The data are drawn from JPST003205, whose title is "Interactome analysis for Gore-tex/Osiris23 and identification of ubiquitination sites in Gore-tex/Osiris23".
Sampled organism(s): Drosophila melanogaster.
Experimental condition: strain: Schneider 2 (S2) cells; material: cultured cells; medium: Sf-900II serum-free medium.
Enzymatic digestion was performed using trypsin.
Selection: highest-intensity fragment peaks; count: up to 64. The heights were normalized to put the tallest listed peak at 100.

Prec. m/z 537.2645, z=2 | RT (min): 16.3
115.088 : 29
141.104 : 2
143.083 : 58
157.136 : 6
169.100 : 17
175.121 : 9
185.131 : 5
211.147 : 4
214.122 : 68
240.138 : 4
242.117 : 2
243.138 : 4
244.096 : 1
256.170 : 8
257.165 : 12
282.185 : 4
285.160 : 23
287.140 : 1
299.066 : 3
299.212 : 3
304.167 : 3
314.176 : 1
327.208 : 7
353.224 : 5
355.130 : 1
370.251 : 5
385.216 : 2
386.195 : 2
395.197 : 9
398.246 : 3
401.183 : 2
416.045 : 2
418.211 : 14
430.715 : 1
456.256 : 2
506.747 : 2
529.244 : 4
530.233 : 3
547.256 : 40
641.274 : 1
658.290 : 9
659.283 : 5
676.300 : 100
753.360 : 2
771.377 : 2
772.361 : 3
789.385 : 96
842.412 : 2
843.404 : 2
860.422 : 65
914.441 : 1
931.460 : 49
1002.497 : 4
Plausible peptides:
  AAAALEENER (confidence 99%)
Chemical formula: C43H72N14O18; Theoretical neutral mass: 1072.5149 Da; Precursor error: -0.4 ppm; Order taken from the database: none
Fragment annotation:
115.088 : 29 = a2
141.104 : 2 = ?
143.083 : 58 = b2
157.136 : 6 = AL-CO internal
169.100 : 17 = ?
175.121 : 9 = y1
185.131 : 5 = AL internal
211.147 : 4 = ?
214.122 : 68 = b3
240.138 : 4 = ?
242.117 : 2 = ?
243.138 : 4 = LE internal
244.096 : 1 = EN internal
256.170 : 8 = AAL internal
257.165 : 12 = a4
282.185 : 4 = ?
285.160 : 23 = b4
287.140 : 1 = y2-NH3
299.066 : 3 = ?
299.212 : 3 = ?
304.167 : 3 = y2
314.176 : 1 = ALE internal
327.208 : 7 = AAAL internal
353.224 : 5 = ?
355.130 : 1 = ?
370.251 : 5 = a5
385.216 : 2 = AALE internal
386.195 : 2 = y6-H2O++
395.197 : 9 = y6++
398.246 : 3 = b5
401.183 : 2 = y3-NH3
416.045 : 2 = ?
418.211 : 14 = y3
430.715 : 1 = y7++
456.256 : 2 = ?
506.747 : 2 = ?
529.244 : 4 = y4-H2O
530.233 : 3 = y4-NH3
547.256 : 40 = y4
641.274 : 1 = ?
658.290 : 9 = y5-H2O
659.283 : 5 = ?
676.300 : 100 = y5
753.360 : 2 = ?
771.377 : 2 = y6-H2O
772.361 : 3 = y6-NH3
789.385 : 96 = y6
842.412 : 2 = y7-H2O
843.404 : 2 = y7-NH3
860.422 : 65 = y7
914.441 : 1 = y8-NH3
931.460 : 49 = y8
1002.497 : 4 = y9